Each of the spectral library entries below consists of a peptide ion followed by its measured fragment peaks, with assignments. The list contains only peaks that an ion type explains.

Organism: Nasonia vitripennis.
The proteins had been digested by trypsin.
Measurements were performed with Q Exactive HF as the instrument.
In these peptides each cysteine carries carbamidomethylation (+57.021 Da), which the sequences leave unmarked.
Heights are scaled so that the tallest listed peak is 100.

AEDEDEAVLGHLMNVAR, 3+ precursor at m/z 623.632
[
171.113 : 10 = int. AV
173.092 : 97 = a2
175.119 : 22 = y1
201.087 : 56 = b2
217.082 : 15 = int. ED-CO
245.076 : 36 = int. ED
316.114 : 42 = b3
360.105 : 14 = int. DED
420.729 : 15 = y7 2+
449.238 : 11 = y8 2+
505.781 : 25 = y9 2+
555.318 : 19 = y10 2+
560.184 : 29 = b5
590.305 : 26 = y5
590.838 : 25 = y11 2+
655.357 : 18 = y12 2+
703.390 : 37 = y6
712.867 : 21 = y13 2+
777.395 : 14 = y14 2+
834.902 : 28 = y15 2+
835.407 : 35 = y15 2+ iso1
840.446 : 29 = y7
897.470 : 100 = y8
1010.557 : 71 = y9
1109.628 : 24 = y10
1180.654 : 13 = y11
]
Conf.: near certain, 99%

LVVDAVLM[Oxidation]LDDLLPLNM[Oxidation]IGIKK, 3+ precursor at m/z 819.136
[
185.165 : 81 = a2
213.159 : 65 = b2
215.103 : 10 = int. VD
261.126 : 10 = int. LM[Oxidation]
275.207 : 10 = y2
286.139 : 23 = int. VDA
385.206 : 10 = int. VVDA
399.223 : 21 = int. DAVL
445.312 : 10 = y4
498.293 : 15 = b5
515.308 : 15 = y9 2+
898.026 : 8 = y16-CH4SO 2+
930.017 : 13 = y16 2+
930.527 : 23 = y16 2+ iso1
1029.612 : 100 = y9
1072.580 : 10 = y19 2+
1113.590 : 9 = y20-NH3 2+
1142.702 : 18 = y10
1200.603 : 8 = b11
1370.792 : 8 = y12
1485.837 : 12 = y13
1598.904 : 9 = y14
]
Conf.: near certain, 99%

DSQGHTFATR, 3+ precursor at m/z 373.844
[
84.045 : 27 = imm. Q-NH3
88.040 : 81 = a1
101.071 : 28 = imm. Q
110.071 : 91 = imm. H
120.081 : 33 = imm. F
175.071 : 100 = a2
175.119 : 40 = y1
195.088 : 41 = int. GH
203.065 : 22 = b2
276.164 : 22 = y2
347.203 : 66 = y3
357.687 : 28 = y6-H2O 2+
366.692 : 29 = y6 2+
386.198 : 39 = y7-H2O 2+
395.202 : 33 = y7 2+
450.227 : 30 = y8-H2O 2+
450.720 : 74 = y8-NH3 2+
494.272 : 65 = y4
595.318 : 76 = y5
]
Conf.: near certain, 99%